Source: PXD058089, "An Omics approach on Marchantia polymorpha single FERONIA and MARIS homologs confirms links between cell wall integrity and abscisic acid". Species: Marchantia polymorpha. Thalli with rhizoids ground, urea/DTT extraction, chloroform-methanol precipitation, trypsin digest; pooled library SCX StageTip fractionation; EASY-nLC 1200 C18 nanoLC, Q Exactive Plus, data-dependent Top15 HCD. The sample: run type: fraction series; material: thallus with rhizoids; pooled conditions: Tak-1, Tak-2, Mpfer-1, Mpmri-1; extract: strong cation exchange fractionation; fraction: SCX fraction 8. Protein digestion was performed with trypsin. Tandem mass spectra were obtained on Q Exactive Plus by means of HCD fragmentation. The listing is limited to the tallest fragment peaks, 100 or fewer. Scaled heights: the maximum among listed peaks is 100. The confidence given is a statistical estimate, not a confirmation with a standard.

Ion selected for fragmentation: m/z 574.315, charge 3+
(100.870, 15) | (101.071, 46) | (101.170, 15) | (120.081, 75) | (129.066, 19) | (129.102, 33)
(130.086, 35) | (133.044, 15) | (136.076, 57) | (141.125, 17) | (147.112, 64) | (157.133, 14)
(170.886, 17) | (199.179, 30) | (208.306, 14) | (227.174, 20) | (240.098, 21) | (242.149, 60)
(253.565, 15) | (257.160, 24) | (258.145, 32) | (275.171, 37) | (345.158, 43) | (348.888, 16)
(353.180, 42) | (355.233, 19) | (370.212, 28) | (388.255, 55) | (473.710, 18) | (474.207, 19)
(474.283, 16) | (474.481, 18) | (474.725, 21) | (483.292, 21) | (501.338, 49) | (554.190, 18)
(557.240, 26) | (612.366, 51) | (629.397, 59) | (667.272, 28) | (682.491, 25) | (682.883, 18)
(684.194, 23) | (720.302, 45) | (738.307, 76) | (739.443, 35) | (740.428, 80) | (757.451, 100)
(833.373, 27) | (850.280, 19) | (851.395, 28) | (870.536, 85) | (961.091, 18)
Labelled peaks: y_1 147.112; y_2 275.171; y_3 388.255; y_4 501.338; y_5 629.397; y_6 757.451; y_7 870.536; b_4 554.190; b_5 667.272; b_6 738.307; b_7 851.395; y_1-H2O 129.102; y_1-NH3 130.086; y_2-H2O 257.160; y_2-NH3 258.145; y_5-NH3 612.366; y_6-NH3 740.428; b_6-H2O 720.302; int IL-CO 199.179; int IL 227.174; int LQ 242.149; int C[Carbamidomethyl]LA 345.158; int ILQ 355.233; int ILQQ 483.292; imm(Q) 101.071; imm(C(cam)) 133.044; imm(Y) 136.076
Rank 1: YTEC[Carbamidomethyl]LAILQQLLQK
How sure: 99%
Modifications: carbamidomethylation on C4; Chemical formula: C77H129N19O23S; Bond coverage: 10 of 13; Residues the ladder does not order: Y1-C4